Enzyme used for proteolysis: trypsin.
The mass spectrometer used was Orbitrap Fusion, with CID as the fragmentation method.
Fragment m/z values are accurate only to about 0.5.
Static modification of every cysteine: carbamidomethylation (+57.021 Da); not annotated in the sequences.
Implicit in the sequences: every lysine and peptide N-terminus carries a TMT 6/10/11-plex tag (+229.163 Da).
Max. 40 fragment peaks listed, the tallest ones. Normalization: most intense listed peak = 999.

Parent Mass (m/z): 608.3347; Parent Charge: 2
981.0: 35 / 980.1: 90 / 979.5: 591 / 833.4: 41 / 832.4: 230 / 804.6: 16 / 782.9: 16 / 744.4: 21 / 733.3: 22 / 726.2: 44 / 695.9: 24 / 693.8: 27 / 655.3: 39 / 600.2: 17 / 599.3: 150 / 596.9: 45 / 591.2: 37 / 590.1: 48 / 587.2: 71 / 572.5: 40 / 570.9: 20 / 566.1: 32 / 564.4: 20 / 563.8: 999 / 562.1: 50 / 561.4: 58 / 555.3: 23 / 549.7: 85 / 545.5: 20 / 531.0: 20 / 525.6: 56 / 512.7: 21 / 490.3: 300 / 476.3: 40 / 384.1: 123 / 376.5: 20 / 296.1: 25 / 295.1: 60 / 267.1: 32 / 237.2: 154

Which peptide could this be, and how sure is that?
FIADGVFFA
Match confidence: 0.98
Lower-ranked matches: nothing close

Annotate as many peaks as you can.
* 979.5 = b7
* 490.3 = b2
* 832.4 = b6
* 237.2 = y2
* 599.3 = prec-H2O^2
* 384.1 = y3
* 561.4 = b3
* 833.4 = b6 iso1
* 655.3 = y6
* 733.3 = b5